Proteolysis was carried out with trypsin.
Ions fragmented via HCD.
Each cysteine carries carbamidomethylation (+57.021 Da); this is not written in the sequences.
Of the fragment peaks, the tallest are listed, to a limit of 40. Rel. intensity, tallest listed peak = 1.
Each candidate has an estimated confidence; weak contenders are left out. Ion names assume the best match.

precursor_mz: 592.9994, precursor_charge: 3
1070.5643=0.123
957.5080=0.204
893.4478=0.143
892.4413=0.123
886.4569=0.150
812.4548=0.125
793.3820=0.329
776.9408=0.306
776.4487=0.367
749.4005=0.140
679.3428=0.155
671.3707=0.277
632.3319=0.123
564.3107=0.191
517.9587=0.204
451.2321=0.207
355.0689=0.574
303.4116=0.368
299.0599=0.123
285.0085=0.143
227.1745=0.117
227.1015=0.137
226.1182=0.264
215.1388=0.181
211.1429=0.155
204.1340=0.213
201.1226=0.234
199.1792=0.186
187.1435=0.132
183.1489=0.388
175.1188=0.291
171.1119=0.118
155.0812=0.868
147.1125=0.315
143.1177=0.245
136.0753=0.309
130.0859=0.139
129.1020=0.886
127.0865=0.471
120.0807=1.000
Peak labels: y1 +K 147.1125, y2 +G 204.1340, y7 749.4005, y8 +H 886.4569, y9 +A 957.5080, y13^2+ 671.3707, y15^2+ +PL 776.4487, y15^3+ 517.9587, b2 +GP 155.0812, b3 +A 226.1182, y1-H2O 129.1020, y1-NH3 130.0859, a2 127.0865
Rank 1: GPAPLSLALAHTTTIEGK - 99%
Chemical formula: C79H133N21O25
Neutral mass: 1775.976 Da